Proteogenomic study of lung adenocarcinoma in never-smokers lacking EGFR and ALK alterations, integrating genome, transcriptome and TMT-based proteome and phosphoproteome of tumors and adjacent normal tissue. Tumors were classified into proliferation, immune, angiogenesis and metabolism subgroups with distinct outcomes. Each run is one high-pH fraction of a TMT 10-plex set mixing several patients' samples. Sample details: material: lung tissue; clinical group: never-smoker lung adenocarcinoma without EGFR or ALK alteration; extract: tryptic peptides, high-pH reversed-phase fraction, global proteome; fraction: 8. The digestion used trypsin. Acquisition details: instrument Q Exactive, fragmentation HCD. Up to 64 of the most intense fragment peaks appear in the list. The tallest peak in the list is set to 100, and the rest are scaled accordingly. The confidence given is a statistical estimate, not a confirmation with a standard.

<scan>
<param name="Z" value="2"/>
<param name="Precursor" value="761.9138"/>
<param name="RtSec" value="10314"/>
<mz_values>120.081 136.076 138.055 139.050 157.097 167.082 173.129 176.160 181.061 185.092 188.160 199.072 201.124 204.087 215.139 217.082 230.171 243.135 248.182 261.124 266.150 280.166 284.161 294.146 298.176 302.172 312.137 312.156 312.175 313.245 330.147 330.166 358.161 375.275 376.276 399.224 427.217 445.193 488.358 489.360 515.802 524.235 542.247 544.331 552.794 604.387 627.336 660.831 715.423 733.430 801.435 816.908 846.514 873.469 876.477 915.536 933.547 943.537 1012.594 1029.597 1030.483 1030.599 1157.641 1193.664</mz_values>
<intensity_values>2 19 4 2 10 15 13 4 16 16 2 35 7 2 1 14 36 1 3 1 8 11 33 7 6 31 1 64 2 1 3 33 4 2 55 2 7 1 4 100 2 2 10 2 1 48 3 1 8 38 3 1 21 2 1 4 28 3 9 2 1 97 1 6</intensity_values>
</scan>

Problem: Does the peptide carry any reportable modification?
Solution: The answer is yes: acetylation on the N-terminus and a TMT 6/10/11-plex tag on K11.

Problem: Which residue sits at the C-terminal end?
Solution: K, that is, lysine.

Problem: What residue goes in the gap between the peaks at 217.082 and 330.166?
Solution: Peak-to-peak difference 113.084; matches leucine or isoleucine (L/I), residue mass 113.084.

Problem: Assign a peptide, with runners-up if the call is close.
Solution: (+42.01)-SSLYPSLEDLK(+229.16) - 99%

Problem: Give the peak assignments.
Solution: immonium Y = 136.076, internal-PS-CO = 157.097, internal-PS-H2O = 167.082, internal-SL-CO = 173.129, internal-PS = 185.092, b2-H2O = 199.072, internal-SL = 201.124, internal-LE-CO = 215.139, b2 = 217.082, intact tag = 230.171, internal-LE = 243.135, internal-YP = 261.124, internal-PSL-H2O = 280.166, internal-PSL = 298.176, a3 = 302.172, b3-H2O = 312.156, b3 = 330.166, internal-LED = 358.161, y1 = 376.276, internal-PSLE = 427.217, internal-SLED = 445.193, y2 = 489.360, y7++ = 515.802, internal-PSLED = 542.247, y3 = 604.387, y4-H2O = 715.423, y4 = 733.430, y5 = 846.514, y6-H2O = 915.536, y6 = 933.547, y7-H2O = 1012.594, y7 = 1030.599, y8 = 1193.664